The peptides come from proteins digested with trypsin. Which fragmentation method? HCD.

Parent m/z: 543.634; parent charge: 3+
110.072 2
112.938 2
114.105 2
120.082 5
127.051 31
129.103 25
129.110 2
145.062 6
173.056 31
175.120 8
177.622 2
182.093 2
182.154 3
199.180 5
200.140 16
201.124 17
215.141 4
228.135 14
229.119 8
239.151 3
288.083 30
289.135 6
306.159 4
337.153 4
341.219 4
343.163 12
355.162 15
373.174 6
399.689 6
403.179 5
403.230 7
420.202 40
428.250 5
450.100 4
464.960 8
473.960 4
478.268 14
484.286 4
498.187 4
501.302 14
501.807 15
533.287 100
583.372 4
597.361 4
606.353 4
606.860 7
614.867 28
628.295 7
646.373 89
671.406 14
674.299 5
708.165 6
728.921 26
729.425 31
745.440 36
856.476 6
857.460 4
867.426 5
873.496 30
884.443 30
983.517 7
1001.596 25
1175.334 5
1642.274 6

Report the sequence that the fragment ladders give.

Given a precursor m/z of 543.634 and a charge of 3+, the neutral mass equals 1627.880 Da.

y-ion series, C-terminus onward, starting at 19.018 (water plus a proton):
y1 175.120: +156.102 = R
y2 306.159: +131.039 = M
y3 420.202: +114.043 = N
y4 533.287: +113.085 = L/I
y5 646.373: +113.086 = L/I
y6 745.440: +99.067 = V
y7 873.496: +128.056 = Q
y8 1001.596: +128.100 = K
From: last y ion; to: whole peptide (MH+); difference: 627.29 = an unresolved gap

Here is the b series, read from the N-terminus and starting from a proton (1.007):
b2 173.056: +172.049 = possibly D + G
b3 288.083: +115.027 = D
b(n) 628.295: +340.212 = an unresolved gap
b(n) 884.443: +256.148 = possibly K + Q
b(n) 983.517: +99.074 = V

The steps fix <172.049>D<340.212>KQVLLNMR, where a mass stands for residues that they leave open. L stands for leucine or isoleucine, which have the same mass.

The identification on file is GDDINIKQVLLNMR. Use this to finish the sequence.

172.049 = GD (calculated 172.048)
340.212 = INI (calculated 340.211)
The whole peptide comes to 1627.872 Da, against 1627.880 measured.

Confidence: near certain, 99%
What each peak is: y1 (175.120); y2 (306.159); y3 (420.202); y4 (533.287); y5 (646.373); y6 (745.440); y7 (873.496); y8 (1001.596); y8 2+ (501.302); y10 2+ (614.867); y11 2+ (671.406); y12 2+ (728.921); b2 (173.056); b3 (288.083); b6 (628.295); b8 (884.443); b9 (983.517); y2-NH3 (289.135); y3-NH3 (403.179); y7-NH3 (856.476); y10-NH3 2+ (606.353); b5-NH3 (498.187); b8-NH3 (867.426); a2 (145.062); int(IN-CO) (200.140); int(DI-CO) (201.124); int(IN) (228.135); int(DI) (229.119); int(INI) (341.219); int(DIN) (343.163); int(NIKQ) (484.286); y8 2+ isotope (501.807); y12 2+ isotope (729.425)